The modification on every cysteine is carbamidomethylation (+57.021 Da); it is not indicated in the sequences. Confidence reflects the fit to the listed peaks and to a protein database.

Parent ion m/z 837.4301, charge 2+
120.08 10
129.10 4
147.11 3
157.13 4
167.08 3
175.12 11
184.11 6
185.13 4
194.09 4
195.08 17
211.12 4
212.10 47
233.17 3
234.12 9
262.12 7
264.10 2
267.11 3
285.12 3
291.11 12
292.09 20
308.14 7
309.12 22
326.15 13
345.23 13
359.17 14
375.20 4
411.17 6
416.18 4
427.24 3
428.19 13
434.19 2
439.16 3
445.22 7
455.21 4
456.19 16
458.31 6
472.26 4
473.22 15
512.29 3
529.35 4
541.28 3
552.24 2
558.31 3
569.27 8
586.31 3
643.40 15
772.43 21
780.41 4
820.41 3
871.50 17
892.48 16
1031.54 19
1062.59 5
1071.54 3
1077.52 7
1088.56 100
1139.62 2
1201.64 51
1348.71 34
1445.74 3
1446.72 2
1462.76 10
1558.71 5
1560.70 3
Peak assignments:
175.12: y1
345.23: y3
458.31: y4
529.35: y5
643.40: y6
772.43: y7
871.50: y8
1031.54: y9
1088.56: y10
1201.64: y11
1348.71: y12
1462.76: y13
780.41: y14²⁺
212.10: b2
326.15: b3
473.22: b4
586.31: b5
1445.74: y13-NH3
194.09: b2-H2O
195.08: b2-NH3
308.14: b3-H2O
309.12: b3-NH3
455.21: b4-H2O
456.19: b4-NH3
569.27: b5-NH3
184.11: a2
445.22: a4
558.31: a5
157.13: AL-CO internal
185.13: AL internal
234.12: NF-CO internal
262.12: NF internal
359.17: PNF internal
375.20: NFL internal
472.26: PNFL internal
120.08: immonium F
Interpretation: NPNFLGCVENALGIR
Reliability: 0.99
Modifications: only the fixed ones | Calculated monoisotopic mass: 1672.8355 Da | Precursor error: +6.0 ppm | Matched intensity: 79% | Cleavages seen: 13 of 14 | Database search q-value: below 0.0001 | Measured neutral mass: 1672.846 Da | Order not fixed by the main ion series: G13-I14

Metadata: Taxonomy: Arabidopsis thaliana. Conditions of this sample: strain: Col-0; genotype: wild type; material: seedlings (cotyledons); treatment: none (no lincomycin); time: 6 days after sowing; extract: soluble protein fraction. Peptides were produced with trypsin as the protease. What were the spectra measured on? Q Exactive.